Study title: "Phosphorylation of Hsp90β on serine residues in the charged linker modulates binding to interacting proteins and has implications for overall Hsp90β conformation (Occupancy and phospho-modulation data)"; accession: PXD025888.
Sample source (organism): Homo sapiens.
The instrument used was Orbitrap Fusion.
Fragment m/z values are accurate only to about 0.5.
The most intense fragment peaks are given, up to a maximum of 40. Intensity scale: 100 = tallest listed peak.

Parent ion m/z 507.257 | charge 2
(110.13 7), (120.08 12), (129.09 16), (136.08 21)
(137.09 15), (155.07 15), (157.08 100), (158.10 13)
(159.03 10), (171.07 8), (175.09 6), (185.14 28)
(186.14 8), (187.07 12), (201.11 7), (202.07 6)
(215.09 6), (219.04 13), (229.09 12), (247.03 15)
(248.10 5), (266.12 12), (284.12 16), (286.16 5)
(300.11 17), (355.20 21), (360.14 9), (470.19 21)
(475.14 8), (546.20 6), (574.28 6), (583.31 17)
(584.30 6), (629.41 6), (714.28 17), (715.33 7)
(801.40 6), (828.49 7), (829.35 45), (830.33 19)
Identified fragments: 155.07 y1 +K[Label:13C(6)15N(2)]; 284.12 y2 +E; 355.20 y3 +A; 470.19 y4 +D; 583.31 y5 +L; 714.28 y6 +M; 829.35 y7 +D; 185.14 b2 +AL; 300.11 b3 +D; 266.12 y2-H2O; 157.08 a2; 584.30 y5 isotope; 715.33 y6 isotope; 830.33 y7 isotope
Suggested sequence: ALDMLDAEK[Label:13C(6)15N(2)] - 0.99
Mods: a heavy SILAC label on K9
Elemental formula: C36[13C]6H72N8[15N]2O16S
From protein: Exportin-5 (XPO5, Q9HAV4)
Protein positions: 802-810
Organism: Homo sapiens
Order not fixed by the main ion series: A1-L2